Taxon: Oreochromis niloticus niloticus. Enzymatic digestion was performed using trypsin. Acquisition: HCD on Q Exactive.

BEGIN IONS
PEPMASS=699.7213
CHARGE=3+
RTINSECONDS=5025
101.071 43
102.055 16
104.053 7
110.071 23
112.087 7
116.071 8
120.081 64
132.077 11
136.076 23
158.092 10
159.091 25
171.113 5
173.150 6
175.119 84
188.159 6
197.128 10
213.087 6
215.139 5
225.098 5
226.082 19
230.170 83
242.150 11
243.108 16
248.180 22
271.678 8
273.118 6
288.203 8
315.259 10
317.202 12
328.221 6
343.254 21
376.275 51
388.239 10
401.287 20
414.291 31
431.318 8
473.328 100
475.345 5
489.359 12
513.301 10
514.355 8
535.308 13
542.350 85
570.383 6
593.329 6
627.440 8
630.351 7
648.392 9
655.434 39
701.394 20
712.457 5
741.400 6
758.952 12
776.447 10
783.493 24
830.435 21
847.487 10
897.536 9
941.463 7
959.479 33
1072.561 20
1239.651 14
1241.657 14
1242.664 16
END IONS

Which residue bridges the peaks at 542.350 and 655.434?
Difference 113.084, in line with leucine or isoleucine (L/I) (residue mass 113.084).

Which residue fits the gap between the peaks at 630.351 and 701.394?
The separation is 71.043, consistent with alanine (A) at residue mass 71.037.

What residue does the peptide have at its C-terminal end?
Arginine, R.

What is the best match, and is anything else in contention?
(tmt)-IAQLQNQLEEANDLLR
Assignment confidence: 99%
Runners-up: -

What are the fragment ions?
101.071 (imm. Q); 102.055 (imm. E); 112.087 (imm. R-NH3); 158.092 (y1-NH3); 175.119 (y1); 230.170 (cleaved tag); 288.203 (y2); 315.259 (a1); 343.254 (b1); 401.287 (y3); 414.291 (b2); 514.355 (a3); 542.350 (b3); 627.440 (a4); 630.351 (y5); 655.434 (b4); 701.394 (y6); 783.493 (b5); 830.435 (y7); 897.536 (b6); 941.463 (y8-H2O); 959.479 (y8); 1072.561 (y9)

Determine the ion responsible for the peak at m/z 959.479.
Identity of m/z 959.479: y8 - the last 8 residues (EEANDLLR), charge 1+.

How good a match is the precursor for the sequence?
That is an error of -0.4 ppm, since the calculated m/z is 699.7216.